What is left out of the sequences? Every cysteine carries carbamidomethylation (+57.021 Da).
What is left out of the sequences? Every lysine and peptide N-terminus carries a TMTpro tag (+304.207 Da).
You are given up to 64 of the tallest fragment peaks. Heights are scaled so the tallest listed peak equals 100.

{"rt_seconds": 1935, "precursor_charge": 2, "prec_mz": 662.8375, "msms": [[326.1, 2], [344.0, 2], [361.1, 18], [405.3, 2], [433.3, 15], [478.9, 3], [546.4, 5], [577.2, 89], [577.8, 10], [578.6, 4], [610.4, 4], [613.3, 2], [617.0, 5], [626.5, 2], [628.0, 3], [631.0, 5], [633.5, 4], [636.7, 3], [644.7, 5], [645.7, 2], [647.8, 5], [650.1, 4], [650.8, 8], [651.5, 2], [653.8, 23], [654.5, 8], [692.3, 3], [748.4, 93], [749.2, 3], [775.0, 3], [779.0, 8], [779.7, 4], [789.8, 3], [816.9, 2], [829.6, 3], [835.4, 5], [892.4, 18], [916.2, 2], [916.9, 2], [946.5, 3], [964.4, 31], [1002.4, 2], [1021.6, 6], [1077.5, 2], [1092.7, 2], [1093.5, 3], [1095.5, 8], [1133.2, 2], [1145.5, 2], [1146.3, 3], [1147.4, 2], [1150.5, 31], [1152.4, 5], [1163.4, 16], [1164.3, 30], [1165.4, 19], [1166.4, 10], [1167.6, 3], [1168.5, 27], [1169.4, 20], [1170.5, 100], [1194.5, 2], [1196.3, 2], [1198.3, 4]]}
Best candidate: QLSDSEGER 99%
Formula: C47[13C]7H90N14[15N]2O22
Theoretical neutral mass: 1323.6591 Da
Precursor error: +1.0 ppm
Explained intensity: 49%
Cleavages seen: 8 of 8
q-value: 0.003
Protein match: Rootletin (Crocc, Q8CJ40)
Neutral mass: 1323.660 Da
Residues the ladder does not order: none
Explained peaks:
y3-NH3	344.0
y3	361.1
a1	405.3
b1	433.3
b2	546.4
y5	577.2
b3	633.5
precursor-H2O++	653.8
y6	692.3
b4	748.4
b4 iso1	749.2
b5	835.4
y8	892.4
b6-H2O	946.5
b6	964.4
b7	1021.6
b8	1150.5

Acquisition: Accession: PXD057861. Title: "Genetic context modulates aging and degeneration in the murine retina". Material from Mus musculus was analysed. Conditions of this sample: material: retina; mixed conditions: nine mouse strains at 4, 12 and 18 months, both sexes, plus pooled carrier channel. The proteins had been digested by trypsin. Note that the data were acquired on Orbitrap Eclipse with CID fragmentation. Fragment tolerance: 0.5 m/z.